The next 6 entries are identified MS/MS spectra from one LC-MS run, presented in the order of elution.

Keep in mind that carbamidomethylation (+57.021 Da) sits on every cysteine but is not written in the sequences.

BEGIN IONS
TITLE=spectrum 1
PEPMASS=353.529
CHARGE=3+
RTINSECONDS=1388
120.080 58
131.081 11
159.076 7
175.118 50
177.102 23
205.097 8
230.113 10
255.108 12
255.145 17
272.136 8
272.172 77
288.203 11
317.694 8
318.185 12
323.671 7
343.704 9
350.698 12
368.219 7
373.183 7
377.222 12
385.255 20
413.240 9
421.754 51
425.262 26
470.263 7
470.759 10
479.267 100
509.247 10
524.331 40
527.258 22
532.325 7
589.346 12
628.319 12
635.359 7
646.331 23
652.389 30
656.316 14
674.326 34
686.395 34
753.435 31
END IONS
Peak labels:
479.267  y8^2
120.080  imm F
175.118  y1
524.331  y4
753.435  y6
652.389  y5
425.262  y3
177.102  internal GF-28
377.222  y6^2
318.185  y5-17^2
288.203  y2
131.081  a2
230.113  internal TQ
205.097  internal GF
635.359  y5-17
159.076  b2
368.219  y6-18^2
470.263  y8-18^2
Peptide: TGFTQVHLR (prob. 0.99)
Mods: none
Order not shown by the fragments: none

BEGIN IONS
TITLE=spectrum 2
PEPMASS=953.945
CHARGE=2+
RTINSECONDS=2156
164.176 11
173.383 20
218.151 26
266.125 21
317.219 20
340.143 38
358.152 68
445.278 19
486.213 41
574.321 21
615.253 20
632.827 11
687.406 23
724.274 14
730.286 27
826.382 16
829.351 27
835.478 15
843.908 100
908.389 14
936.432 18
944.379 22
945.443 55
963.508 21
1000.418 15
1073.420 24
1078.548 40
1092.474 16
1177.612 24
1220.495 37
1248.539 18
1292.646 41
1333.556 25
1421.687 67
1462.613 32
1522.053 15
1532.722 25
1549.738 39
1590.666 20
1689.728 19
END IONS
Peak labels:
843.908  y14^2
358.152  b3
1421.687  y12
945.443  precursor-17^2
486.213  b4
1292.646  y11
1078.548  y9
1549.738  y13
340.143  b3-18
1220.495  b10
1462.613  b12
730.286  b6
829.351  b7
218.151  y2
1333.556  b11
1532.722  y13-17
1073.420  b9
1177.612  y10
687.406  y6
944.379  b8
574.321  y5
266.125  internal HQ
963.508  y8
317.219  y3
615.253  b5
1590.666  b13
445.278  y4
1689.728  b14
Peptide: GYHQEDVDEFLEQVAK (prob. 0.99)
Mods: none
Order not shown by the fragments: G1-Y2, A15-K16

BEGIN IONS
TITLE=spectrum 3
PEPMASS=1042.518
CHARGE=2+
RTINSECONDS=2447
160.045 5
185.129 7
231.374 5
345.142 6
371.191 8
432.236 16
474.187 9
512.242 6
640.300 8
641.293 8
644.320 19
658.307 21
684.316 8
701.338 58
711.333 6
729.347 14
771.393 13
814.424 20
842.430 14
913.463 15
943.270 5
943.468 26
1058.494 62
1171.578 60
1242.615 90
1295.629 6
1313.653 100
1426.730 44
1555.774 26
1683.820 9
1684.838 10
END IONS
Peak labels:
1313.653  y12
1242.615  y11
1058.494  y9
1171.578  y10
701.338  y6
1426.730  y13
1555.774  y14
943.468  y8
658.307  b6
814.424  y7
644.320  y5
432.236  y3
913.463  b9
842.430  b8
771.393  b7
474.187  internal SEQE
684.316  y6-17
371.191  internal QEL
640.300  b6-18
185.129  b2
512.242  b5-17
345.142  internal SEQ
Peptide: LASEQELAALDEIGPDWAR (prob. 0.99)
Mods: none
Order not shown by the fragments: L1-A2, S3-Q5, P15-D16, W17-R19

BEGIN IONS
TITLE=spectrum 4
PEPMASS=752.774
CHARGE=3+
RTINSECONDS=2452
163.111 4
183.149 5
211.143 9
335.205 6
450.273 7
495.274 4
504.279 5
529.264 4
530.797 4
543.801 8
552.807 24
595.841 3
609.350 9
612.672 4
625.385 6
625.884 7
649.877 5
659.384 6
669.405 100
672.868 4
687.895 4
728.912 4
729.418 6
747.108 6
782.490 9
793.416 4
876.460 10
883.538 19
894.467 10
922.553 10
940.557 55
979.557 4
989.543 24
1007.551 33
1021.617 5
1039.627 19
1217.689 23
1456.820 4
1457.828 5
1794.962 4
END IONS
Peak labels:
669.405  y6
940.557  y9
1007.551  b9
552.807  b10^2
989.543  b9-18
1217.689  b11
1039.627  y10
883.538  y8
876.460  b8-18
922.553  y9-18
894.467  b8
609.350  b11^2
211.143  internal LP
782.490  y7
543.801  b10-18^2
625.884  y12^2+i
625.385  y12^2
729.418  b14-18^2+i
335.205  y6^2
649.877  b12-18^2
1021.617  y10-18
504.279  b9^2
183.149  internal LP-28
1457.828  b14-18+i
979.557  a9
1456.820  b14-18
728.912  b14-18^2
793.416  b7
495.274  b9-18^2
Peptide: IVNEHTVTLPLVGTLPNIVAR (prob. 0.90)
Mods: none
Order not shown by the fragments: I1-V7, P16-R21

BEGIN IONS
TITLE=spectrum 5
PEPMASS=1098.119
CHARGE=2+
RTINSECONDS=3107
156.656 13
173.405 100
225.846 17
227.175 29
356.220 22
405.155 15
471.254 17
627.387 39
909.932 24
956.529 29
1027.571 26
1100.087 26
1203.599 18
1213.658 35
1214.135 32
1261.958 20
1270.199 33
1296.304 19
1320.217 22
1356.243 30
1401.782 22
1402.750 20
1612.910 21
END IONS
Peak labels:
627.387  y6
956.529  y9
227.175  b2
1027.571  y10
1401.782  y13
356.220  b3
Peptide: ILEIDPINFIATVEPGVINK (prob. 0.90)
Mods: none
Order not shown by the fragments: I4-I7, N8-I10, T12-E14, P15-K20

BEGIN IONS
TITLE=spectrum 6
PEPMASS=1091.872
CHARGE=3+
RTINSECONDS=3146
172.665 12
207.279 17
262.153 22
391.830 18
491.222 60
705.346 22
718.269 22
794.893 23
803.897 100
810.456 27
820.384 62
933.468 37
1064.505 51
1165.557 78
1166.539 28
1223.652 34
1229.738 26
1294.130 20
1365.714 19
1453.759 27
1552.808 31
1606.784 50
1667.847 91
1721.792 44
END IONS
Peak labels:
803.897  y16^2
1667.847  b15
1165.557  y11
820.384  y8
491.222  y5
1064.505  y10
1606.784  y16
1721.792  y17
933.468  y9
1223.652  b11
1552.808  b14
810.456  b8
1453.759  b13
794.893  y16-18^2
705.346  y7
262.153  y2
Peptide: WIGVGPSLWQVTEVDPGSSLTMLDTIGGDSR (prob. 0.90)
Mods: none
Order not shown by the fragments: W1-L8, W9-V11, T12-E13, P16-L20, T25-I26, G27-D29, S30-R31

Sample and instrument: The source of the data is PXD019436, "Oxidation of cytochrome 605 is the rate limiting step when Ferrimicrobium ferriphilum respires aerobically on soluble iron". This sample is of Ferrimicrobium acidiphilum DSM 19497 origin. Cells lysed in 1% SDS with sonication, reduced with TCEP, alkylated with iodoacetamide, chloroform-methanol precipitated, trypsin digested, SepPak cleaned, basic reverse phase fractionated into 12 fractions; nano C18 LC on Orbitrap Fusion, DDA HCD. Protease for the digest: trypsin. Spectra were acquired by HCD fragmentation; the instrument was Orbitrap Fusion.